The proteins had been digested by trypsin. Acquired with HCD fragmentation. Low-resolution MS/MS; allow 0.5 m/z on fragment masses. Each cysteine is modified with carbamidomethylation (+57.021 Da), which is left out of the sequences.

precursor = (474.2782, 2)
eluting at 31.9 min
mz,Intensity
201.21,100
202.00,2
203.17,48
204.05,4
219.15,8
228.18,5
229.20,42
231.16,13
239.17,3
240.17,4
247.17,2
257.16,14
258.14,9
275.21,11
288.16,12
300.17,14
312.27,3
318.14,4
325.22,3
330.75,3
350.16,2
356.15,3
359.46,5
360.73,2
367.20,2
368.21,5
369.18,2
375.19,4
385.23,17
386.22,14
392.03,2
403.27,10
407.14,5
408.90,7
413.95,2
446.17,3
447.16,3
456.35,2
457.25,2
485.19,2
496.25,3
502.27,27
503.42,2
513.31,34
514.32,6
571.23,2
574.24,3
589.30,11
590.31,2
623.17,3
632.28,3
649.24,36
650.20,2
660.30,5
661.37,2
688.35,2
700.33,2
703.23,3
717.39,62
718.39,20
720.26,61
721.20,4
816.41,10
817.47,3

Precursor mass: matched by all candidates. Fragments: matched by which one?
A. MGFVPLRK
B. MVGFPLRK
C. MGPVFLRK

Choice B, MVGFPLRK. Matched b and y ions: 4 for A, 10 for B and 3 for C.

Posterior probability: 95%
Ions assigned:
203.17 → a2
231.16 → b2
257.16 → y4 2+
288.16 → b3
496.25 → y4-NH3
513.31 → y4
660.30 → y5
661.37 → y5 13C
700.33 → y6-NH3
717.39 → y6
718.39 → y6 13C
816.41 → y7
817.47 → y7 13C